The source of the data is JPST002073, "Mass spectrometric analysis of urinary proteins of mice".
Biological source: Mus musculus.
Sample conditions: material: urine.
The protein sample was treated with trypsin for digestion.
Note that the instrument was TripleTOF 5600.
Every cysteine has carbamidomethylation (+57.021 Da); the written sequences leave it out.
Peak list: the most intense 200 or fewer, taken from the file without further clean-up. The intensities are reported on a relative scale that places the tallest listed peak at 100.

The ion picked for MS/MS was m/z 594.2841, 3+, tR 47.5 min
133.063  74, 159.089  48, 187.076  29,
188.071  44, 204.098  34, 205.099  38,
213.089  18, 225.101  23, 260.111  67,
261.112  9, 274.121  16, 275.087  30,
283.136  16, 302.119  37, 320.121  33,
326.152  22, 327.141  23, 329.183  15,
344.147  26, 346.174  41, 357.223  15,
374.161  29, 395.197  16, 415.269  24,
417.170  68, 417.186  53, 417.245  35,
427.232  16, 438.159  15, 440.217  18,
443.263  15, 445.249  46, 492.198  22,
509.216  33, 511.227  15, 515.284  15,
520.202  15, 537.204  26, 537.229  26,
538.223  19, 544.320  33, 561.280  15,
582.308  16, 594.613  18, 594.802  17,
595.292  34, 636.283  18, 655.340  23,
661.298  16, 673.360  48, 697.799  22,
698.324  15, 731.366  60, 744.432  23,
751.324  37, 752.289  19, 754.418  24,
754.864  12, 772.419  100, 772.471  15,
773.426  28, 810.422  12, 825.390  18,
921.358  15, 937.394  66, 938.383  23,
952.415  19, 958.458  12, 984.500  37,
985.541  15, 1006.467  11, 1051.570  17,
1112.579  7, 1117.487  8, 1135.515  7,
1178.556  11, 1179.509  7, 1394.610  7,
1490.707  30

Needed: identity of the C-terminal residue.
N = asparagine.

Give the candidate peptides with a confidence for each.
- VCNYVDWIQNTIAAN (0.98)

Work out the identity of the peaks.
133.063 y1
159.089 imm(W)
187.076 y2-NH3
204.098 y2
260.111 b2
261.112 b2 isotope
509.216 a4
537.204 b4
636.283 b5
731.366 y7
751.324 b6
937.394 b7
1178.556 b9

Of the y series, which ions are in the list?
y1, y2 and y7.

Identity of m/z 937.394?
m/z 937.394 represents b7, namely the first 7 residues (VCNYVDW), charge 1+.

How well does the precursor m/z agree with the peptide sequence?
The computed m/z is 594.2823; the error is therefore +3.1 ppm.